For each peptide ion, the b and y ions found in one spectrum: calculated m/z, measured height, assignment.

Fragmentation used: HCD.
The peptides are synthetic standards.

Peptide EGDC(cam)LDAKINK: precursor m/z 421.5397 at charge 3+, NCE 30
- 147.1128/57 = y1
- 187.0713/4 = b2
- 251.6710/5 = y4++
- 261.1557/44 = y2
- 287.1896/100 = y5++
- 344.7030/96 = y6++
- 374.2398/75 = y3
- 401.2451/74 = y7++
- 481.2604/78 = y8++
- 502.3347/28 = y4
- 538.7739/26 = y9++
- 567.2846/17 = y10++
- 573.3719/48 = y5
- 688.3988/92 = y6
- 801.4828/17 = y7

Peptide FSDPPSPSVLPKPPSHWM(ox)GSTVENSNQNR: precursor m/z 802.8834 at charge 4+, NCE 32
- 175.1190/11 = y1
- 235.1077/25 = b2
- 289.1619/5 = y2
- 350.1347/20 = b3
- 366.6728/2 = y6++
- 417.2205/3 = y3
- 447.1874/5 = b4
- 531.2634/9 = y4
- 618.2954/14 = y5
- 631.2722/2 = b6
- 728.0080/3 = y19+++
- 732.3383/30 = y6
- 769.8362/3 = y13++
- 827.7361/2 = y22+++
- 838.3657/3 = y14++
- 860.0871/25 = y23+++
- 861.3809/30 = y7
- 881.8817/2 = y15++
- 889.0978/6 = y24+++
- 921.4487/27 = y25+++
- 928.9702/2 = b17++
- 930.4081/5 = y16++
- 931.4377/3 = b26+++
- 953.7996/100 = y26+++
- 960.4493/9 = y8
- 978.9345/55 = y17++
- 992.1419/2 = y27+++
- 1027.5095/2 = b10
- 1042.9819/5 = y18++
- 1061.4971/11 = y9
- 1074.5145/2 = b20++
- 1091.5083/45 = y19++
- 1148.0504/11 = y20++
- 1148.5291/19 = y10
- 1205.5505/12 = y11
- 1241.1006/2 = y22++
- 1289.6270/17 = y23++
- 1333.1429/5 = y24++
- 1352.5859/5 = y12
- 1381.6694/8 = y25++
- 1538.6653/3 = y13

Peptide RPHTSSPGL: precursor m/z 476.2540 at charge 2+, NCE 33
- 132.1019/10 = y1
- 189.1234/4 = y2
- 246.6375/3 = b4++
- 254.1611/30 = b2
- 286.1761/96 = y3
- 290.1535/4 = b5++
- 333.6695/12 = b6++
- 373.2082/15 = y4
- 382.1959/2 = b7++
- 391.2201/9 = b3
- 410.7067/14 = b8++
- 492.2677/4 = b4
- 561.2878/6 = y6
- 579.2997/13 = b5
- 666.3318/100 = b6
- 698.3468/4 = y7
- 820.4060/34 = b8